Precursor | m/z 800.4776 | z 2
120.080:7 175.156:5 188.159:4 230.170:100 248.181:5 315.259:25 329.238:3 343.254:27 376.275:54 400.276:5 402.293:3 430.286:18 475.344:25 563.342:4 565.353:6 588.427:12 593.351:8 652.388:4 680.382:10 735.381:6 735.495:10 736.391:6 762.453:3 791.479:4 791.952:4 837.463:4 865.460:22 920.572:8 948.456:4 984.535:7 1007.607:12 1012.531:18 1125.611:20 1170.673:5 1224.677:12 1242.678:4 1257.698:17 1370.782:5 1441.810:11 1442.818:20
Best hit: [TMT6plex]-ISYSGQFLVK[TMT6plex] (99%)
Precursor mass error: -2.0 ppm
Backbone bonds with an ion: 8 of 9
Neutral mass: 1598.941 Da
Order not fixed by the main ion series: G5-Q6
Explained peaks:
120.080 7 imm F
175.156 5 none
188.159 4 none
230.170 100 whole tag
248.181 5 none
315.259 25 a1
329.238 3 none
343.254 27 b1
376.275 54 y1
400.276 5 none
402.293 3 a2
430.286 18 b2
475.344 25 y2
563.342 4 none
565.353 6 a3
588.427 12 y3
593.351 8 b3
652.388 4 a4
680.382 10 b4
735.381 6 none
735.495 10 y4
736.391 6 none
762.453 3 none
791.479 4 precursor-H2O(2+)
791.952 4 none
837.463 4 a6
865.460 22 b6
920.572 8 y6
948.456 4 none
984.535 7 a7
1007.607 12 y7
1012.531 18 b7
1125.611 20 b8
1170.673 5 y8
1224.677 12 b9
1242.678 4 none
1257.698 17 y9
1370.782 5 none
1441.810 11 none
1442.818 20 none

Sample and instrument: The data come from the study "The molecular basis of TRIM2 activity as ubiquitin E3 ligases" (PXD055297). Organisms in this study: Homo sapiens and Mus musculus. Sample details: method: TMT isobaric labelling, high pH reversed-phase fractionation, nanoLC-MS/MS DDA; fraction: fraction 7. The digest was prepared with trypsin. Fragmentation was done with HCD.